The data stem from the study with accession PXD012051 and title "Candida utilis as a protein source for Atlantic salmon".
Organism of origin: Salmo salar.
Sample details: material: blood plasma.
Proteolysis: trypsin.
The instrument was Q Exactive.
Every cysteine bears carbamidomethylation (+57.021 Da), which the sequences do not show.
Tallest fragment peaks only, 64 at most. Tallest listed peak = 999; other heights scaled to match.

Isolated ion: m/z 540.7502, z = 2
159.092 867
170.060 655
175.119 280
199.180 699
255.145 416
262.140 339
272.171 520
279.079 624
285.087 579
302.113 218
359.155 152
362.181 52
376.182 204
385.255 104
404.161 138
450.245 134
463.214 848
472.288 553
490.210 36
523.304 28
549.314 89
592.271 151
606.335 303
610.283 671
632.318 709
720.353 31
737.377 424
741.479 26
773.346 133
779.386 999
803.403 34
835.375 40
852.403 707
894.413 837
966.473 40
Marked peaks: 175.119 = y1; 272.171 = y2; 385.255 = y3; 472.288 = y4; 632.318 = y5; 779.386 = y6; 894.413 = y7; 302.113 = b2; 255.145 = y2-NH3; 159.092 = W immonium
Hits:
1. WDFCSIPR	99%
Modified residues: only the fixed ones; Formula: C49H69N13O13S; Theoretical neutral mass: 1079.4859 Da; Error: -0.0 ppm; Share of listed intensity explained: 44%; Bond coverage: 7 of 7; Measured neutral mass: 1079.486 Da